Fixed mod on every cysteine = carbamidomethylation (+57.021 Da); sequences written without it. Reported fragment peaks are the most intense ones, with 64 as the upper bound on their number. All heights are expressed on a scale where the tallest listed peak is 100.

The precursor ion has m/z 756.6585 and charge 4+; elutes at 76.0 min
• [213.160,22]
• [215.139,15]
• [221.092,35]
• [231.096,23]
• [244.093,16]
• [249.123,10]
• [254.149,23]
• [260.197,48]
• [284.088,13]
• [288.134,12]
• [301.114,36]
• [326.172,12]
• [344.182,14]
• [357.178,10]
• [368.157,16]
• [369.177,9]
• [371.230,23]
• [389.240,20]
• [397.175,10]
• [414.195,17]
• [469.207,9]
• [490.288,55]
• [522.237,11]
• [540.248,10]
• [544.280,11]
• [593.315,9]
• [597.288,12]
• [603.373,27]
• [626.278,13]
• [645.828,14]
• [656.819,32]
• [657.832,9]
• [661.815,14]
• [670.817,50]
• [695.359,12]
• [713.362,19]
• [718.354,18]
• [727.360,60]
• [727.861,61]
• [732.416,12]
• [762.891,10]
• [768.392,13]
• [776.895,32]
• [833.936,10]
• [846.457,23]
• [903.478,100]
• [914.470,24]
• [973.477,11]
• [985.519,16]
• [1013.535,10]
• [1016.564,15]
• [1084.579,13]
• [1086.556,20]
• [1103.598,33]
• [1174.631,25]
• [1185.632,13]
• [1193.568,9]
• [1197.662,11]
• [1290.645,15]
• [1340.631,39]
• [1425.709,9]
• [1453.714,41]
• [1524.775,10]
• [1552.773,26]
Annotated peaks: 260.20 y2, 389.24 y3, 490.29 y4, 603.37 y5, 732.42 y6, 846.46 y7, 903.48 y8, 1016.56 y9, 1103.60 y10, 1174.63 y11, 221.09 b2, 368.16 b3, 469.21 b4, 540.25 b5, 1193.57 b11, 597.29 b11^2, 1340.63 b12, 670.82 b12^2, 1453.71 b13, 727.36 b13^2, 1552.77 b14, 776.90 b14^2, 371.23 y3-H2O, 522.24 b5-H2O, 661.82 b12-H2O^2, 718.35 b13-H2O^2, 1425.71 a13, 213.16 internal-LV, 215.14 internal-IT, 231.10 internal-TE, 244.09 internal-NE, 249.12 internal-FT, 301.11 internal-GNE, 326.17 internal-EIT-H2O, 344.18 internal-EIT, 357.18 internal-NEI, 544.28 internal-PEGFL, 727.86 b13^2 13C
Matches: {"YGFTAVDRPEGFLVLAIASLGNEITELK": "99%"}
Formula: C139H219N33O42
Monoisotopic mass: 3022.6015 Da
Mass error: +1.1 ppm
Backbone bonds with an ion: 18 of 27
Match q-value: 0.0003
Residues the ladder does not order: Y1-G2, V6-G11, L15-I17, L27-K28

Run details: The digestion used trypsin. MS/MS fragmentation: HCD.